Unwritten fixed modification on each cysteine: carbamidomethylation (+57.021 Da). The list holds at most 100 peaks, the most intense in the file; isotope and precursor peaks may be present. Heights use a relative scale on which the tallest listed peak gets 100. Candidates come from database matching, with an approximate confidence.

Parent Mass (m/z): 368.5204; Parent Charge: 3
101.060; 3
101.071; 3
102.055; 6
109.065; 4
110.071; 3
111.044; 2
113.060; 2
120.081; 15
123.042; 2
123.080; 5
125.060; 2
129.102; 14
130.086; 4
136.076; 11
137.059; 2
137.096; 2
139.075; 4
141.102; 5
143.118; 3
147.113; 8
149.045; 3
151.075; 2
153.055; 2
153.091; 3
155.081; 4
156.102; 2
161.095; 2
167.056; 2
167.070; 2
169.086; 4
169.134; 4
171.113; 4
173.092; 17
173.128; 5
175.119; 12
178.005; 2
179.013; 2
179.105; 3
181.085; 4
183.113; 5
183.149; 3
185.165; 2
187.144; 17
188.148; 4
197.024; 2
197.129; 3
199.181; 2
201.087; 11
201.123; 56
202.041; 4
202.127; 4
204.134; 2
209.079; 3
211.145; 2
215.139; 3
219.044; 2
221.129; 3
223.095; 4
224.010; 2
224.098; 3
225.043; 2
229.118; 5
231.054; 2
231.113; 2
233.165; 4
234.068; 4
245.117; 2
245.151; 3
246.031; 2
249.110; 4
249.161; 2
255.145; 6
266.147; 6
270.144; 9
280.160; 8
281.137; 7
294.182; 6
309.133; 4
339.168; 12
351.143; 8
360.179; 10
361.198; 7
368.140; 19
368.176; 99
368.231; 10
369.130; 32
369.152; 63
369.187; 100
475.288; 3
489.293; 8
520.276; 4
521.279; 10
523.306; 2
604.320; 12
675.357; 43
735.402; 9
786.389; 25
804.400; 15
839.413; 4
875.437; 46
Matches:
  DLAEADKWR 99%
Mods: none
Calculated monoisotopic mass: 1102.5407 Da
Error: -1.2 ppm
Bonds covered: 7 of 8
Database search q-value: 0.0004
Measured neutral mass: 1102.539 Da
Assigned peaks: 102.055 = imm(E) | 175.119 = y1 | 201.123 = a2 | 202.127 = a2 13C | 229.118 = b2 | 245.151 = y3 2+ | 361.198 = y2 | 489.293 = y3 | 604.320 = y4 | 675.357 = y5 | 786.389 = y6-H2O | 804.400 = y6 | 875.437 = y7

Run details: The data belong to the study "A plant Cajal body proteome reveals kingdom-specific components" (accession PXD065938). The sample is from Nicotiana benthamiana. Conditions of this sample: material: leaf nuclear fractions and isolated Cajal bodies; extract: fluorescence-activated sorted nuclei and particles, crosslink reversed; method: label-free, Orbitrap Exploris 480, top20 HCD; pooled peak list. Protease used: trypsin. Fragment m/z values are singly charged equivalents where a charge could be assigned, and as recorded otherwise.